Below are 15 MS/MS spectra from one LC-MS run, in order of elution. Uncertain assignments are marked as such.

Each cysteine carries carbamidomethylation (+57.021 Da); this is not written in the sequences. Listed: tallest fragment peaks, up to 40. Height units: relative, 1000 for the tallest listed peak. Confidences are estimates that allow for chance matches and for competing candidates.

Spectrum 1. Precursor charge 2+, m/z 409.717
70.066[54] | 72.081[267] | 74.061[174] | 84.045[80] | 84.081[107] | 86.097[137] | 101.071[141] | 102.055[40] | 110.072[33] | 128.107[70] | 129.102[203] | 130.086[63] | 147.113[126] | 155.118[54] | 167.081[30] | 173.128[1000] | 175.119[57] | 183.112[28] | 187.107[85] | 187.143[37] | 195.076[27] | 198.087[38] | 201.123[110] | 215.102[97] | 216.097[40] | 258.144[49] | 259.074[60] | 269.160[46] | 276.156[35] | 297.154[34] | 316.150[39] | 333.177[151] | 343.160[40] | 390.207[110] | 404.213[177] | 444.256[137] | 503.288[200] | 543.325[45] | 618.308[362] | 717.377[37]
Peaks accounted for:
147.113: y1
276.156: y2
618.308: y5
201.123: b2
316.150: b3
129.102: y1-H2O
130.086: y1-NH3
258.144: y2-H2O
183.112: b2-H2O
173.128: a2
343.160: int(IDN)
84.045: Imm-E-H2O
84.081: Imm-K-NH3
86.097: Imm-L/I
102.055: Imm-E
Sequence: SIDNLEK
ID confidence: 0.60
Neutral mass: 817.419 Da

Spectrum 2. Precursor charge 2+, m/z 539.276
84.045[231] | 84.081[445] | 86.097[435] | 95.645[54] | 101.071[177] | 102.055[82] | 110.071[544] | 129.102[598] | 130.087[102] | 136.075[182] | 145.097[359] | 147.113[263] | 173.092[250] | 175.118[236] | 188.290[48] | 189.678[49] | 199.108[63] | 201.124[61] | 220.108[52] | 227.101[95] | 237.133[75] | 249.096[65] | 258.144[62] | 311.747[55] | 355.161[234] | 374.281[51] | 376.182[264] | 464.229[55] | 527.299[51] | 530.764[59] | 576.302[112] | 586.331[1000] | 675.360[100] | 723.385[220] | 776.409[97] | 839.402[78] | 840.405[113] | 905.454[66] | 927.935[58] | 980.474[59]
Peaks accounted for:
147.113: y1
376.182: y4
576.302: y6
675.360: y7
776.409: y8
905.454: y9
173.092: b2
129.102: y1-H2O
130.087: y1-NH3
145.097: a2
530.764: precursor-NH3 2+
258.144: int(TVG)
84.045: Imm-E-H2O
84.081: Imm-K-NH3
102.055: Imm-E
Sequence: TAETVTVGGDK
ID confidence: 0.95
PTMs: none
Explained intensity: 43%
Source protein: SLC29A1_2_3 (MEDL_56468, A0A8S3UDU9)
Position in protein: 206-216
Neutral mass: 1076.537 Da

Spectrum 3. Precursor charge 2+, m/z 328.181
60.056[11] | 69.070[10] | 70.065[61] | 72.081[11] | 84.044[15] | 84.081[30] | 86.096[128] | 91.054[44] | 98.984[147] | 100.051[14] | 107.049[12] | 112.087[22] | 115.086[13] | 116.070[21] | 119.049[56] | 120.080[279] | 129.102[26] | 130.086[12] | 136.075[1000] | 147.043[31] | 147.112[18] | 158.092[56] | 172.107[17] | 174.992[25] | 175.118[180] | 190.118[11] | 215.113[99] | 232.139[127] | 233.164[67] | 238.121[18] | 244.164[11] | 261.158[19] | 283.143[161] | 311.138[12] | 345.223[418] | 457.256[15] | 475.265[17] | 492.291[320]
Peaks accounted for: none
Sequence: none found
Neutral mass: 654.347 Da

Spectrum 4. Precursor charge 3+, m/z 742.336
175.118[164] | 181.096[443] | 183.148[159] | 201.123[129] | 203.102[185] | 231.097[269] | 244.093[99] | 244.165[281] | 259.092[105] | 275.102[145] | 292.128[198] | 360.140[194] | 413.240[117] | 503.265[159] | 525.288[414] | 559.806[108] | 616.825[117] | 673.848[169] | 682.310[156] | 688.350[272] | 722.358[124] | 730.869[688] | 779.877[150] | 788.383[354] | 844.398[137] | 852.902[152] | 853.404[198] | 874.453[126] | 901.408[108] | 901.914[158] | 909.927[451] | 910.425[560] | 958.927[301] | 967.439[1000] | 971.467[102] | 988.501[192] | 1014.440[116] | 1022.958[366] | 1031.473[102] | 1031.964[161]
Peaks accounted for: none
Sequence: no confident match
Neutral mass: 2223.986 Da

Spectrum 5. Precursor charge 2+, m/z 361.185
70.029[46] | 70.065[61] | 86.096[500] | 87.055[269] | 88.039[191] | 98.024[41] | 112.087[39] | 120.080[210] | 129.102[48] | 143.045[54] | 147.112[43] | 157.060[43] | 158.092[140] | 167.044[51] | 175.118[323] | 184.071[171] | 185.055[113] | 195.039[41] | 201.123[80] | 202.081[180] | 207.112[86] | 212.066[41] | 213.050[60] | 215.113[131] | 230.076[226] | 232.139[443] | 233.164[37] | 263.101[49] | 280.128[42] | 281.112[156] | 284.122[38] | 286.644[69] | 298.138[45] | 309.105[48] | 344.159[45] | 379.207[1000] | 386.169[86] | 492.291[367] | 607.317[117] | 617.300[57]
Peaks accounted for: none
Sequence: unknown
Neutral mass: 720.355 Da

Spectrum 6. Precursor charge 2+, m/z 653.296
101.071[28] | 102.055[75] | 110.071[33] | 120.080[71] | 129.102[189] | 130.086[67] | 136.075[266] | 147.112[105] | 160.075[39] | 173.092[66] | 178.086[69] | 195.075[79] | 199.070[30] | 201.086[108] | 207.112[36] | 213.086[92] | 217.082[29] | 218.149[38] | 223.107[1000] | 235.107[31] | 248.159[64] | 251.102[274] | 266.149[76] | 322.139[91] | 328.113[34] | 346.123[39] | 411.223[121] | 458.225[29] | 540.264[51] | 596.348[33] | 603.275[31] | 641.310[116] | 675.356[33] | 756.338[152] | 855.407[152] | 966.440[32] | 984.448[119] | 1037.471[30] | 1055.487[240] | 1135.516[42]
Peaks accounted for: none
Sequence: unknown
Neutral mass: 1304.577 Da

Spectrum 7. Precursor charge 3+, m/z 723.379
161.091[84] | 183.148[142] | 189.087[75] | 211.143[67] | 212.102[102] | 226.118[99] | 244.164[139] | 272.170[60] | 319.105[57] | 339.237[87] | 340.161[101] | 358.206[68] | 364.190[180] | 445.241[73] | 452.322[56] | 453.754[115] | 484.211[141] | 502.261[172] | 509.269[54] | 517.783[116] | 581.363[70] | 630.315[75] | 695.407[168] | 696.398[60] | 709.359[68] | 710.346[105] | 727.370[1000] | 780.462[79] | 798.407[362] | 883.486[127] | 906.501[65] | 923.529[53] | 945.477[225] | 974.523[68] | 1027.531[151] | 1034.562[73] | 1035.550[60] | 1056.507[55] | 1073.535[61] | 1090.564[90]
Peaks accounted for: none
Sequence: unassigned
Neutral mass: 2167.115 Da

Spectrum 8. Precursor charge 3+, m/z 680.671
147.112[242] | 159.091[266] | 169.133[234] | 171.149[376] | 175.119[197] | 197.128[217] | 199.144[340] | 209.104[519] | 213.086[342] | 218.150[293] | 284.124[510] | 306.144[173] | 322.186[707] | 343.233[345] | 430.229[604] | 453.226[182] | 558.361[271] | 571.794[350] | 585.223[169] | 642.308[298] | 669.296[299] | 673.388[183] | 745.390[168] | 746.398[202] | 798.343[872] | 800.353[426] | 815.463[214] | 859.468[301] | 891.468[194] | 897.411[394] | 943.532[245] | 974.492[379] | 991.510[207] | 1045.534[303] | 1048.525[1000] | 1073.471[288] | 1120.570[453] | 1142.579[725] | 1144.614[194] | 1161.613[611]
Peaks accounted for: none
Sequence: not identified
Neutral mass: 2038.991 Da
Several fragments fit a peptide of similar m/z: AHLMSEEVPADWDSKPVK, charge 3, m/z 680.33; its peaks: y1 147.112, b2 209.104, b3 322.186, y3 343.233, b4 453.226, y5 558.361, y6 673.388, b7 798.343, y7 859.468, b8 897.411, y8 974.492, y9 1045.534, y10 1142.579

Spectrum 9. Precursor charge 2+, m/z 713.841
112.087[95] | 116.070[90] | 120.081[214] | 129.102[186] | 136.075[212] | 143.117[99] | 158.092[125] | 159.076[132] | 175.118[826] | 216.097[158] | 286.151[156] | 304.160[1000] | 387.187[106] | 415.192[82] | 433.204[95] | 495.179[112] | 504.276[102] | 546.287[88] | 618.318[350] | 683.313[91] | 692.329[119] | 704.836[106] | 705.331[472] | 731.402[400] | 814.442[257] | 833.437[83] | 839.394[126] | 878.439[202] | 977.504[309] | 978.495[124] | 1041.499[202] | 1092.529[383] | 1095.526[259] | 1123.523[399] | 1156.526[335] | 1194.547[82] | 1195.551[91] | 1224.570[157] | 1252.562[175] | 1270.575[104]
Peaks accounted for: none
Sequence: no peptide assigned
Neutral mass: 1425.667 Da

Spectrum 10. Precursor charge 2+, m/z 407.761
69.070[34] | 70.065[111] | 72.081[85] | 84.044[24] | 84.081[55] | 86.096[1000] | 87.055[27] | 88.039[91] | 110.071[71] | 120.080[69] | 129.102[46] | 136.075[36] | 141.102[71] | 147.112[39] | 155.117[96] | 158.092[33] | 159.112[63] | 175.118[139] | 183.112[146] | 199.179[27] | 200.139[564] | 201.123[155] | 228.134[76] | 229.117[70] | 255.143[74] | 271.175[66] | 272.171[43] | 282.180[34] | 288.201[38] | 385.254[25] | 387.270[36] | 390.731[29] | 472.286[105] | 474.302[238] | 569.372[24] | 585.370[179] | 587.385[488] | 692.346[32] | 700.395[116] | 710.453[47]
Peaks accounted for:
175.118: y1
288.201: y2
387.270: y3
474.302: y4
587.385: y5
228.134: b2
158.092: y1-NH3
271.175: y2-NH3
569.372: y5-H2O
200.139: a2
183.112: int(IS-H2O)
201.123: int(IS)
72.081: Imm-V
84.044: Imm-Q-NH3
86.096: Imm-L/I
Sequence: QVISVLR
ID confidence: 0.85
PTMs: none
Explained intensity: 66%
Source protein: MYCBP2 (MEDL_23941, A0A8S3RNJ5)
Position in protein: 112-118
Neutral mass: 813.507 Da

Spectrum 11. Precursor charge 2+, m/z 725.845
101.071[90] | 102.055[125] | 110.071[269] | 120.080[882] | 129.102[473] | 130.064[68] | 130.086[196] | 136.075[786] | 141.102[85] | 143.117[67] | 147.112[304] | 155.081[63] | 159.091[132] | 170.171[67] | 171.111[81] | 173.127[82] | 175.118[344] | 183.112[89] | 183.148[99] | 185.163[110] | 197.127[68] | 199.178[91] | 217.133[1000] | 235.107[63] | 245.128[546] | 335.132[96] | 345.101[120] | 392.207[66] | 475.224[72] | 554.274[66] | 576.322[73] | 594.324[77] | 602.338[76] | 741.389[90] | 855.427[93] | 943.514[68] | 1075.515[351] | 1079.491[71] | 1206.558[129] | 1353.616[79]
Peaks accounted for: none
Sequence: none found
Neutral mass: 1449.675 Da

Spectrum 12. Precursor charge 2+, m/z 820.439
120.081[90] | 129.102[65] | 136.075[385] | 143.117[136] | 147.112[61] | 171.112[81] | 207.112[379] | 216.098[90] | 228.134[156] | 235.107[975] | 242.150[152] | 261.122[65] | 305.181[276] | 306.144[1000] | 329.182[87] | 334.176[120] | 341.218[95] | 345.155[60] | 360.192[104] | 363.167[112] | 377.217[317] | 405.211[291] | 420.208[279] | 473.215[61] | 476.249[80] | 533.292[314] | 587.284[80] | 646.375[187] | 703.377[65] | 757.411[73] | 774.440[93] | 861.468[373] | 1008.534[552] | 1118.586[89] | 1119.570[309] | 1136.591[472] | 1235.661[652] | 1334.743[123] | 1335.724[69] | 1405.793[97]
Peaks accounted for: none
Sequence: unknown
Neutral mass: 1638.863 Da

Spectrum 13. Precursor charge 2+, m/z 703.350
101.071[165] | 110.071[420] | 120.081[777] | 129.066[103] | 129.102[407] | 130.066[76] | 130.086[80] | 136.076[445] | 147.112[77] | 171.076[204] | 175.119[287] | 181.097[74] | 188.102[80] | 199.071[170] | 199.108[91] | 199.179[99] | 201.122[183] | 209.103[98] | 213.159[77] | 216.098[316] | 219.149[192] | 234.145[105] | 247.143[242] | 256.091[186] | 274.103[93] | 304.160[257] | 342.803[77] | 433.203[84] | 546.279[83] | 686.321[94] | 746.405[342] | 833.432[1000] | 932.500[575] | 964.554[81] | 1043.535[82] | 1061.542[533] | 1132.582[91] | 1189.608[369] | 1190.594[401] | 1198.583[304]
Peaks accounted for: none
Sequence: no reliable match
Neutral mass: 1404.685 Da

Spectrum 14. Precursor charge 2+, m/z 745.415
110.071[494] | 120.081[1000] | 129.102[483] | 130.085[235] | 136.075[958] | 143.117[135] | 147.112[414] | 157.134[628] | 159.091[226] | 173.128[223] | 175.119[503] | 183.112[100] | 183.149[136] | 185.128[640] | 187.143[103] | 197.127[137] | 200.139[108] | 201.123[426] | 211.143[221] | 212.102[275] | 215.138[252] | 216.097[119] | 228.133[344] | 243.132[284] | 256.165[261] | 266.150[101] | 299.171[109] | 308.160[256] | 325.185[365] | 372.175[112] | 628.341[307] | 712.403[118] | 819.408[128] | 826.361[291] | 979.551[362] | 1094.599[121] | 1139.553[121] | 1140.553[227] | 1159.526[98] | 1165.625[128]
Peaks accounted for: none
Sequence: none found
Neutral mass: 1488.815 Da

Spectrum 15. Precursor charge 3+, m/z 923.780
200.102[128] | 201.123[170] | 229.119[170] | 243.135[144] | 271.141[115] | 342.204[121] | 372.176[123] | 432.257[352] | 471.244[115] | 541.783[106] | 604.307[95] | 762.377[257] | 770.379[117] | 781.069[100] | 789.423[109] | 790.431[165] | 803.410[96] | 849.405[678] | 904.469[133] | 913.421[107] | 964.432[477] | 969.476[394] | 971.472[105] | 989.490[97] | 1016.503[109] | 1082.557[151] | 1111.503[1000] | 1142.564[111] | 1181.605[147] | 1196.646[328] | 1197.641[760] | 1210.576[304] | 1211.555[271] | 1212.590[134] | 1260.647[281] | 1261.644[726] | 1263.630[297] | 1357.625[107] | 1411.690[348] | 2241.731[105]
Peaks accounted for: none
Sequence: unidentified
Neutral mass: 2768.318 Da

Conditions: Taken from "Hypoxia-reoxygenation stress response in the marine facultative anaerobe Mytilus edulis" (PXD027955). Species: Mytilus edulis. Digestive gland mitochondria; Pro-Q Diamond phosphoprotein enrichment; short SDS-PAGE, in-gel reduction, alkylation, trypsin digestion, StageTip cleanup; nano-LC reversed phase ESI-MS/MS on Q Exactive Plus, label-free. The sample: material: digestive gland mitochondria; extract: phosphoprotein enrichment; treatment: normoxic control. The protease here was trypsin.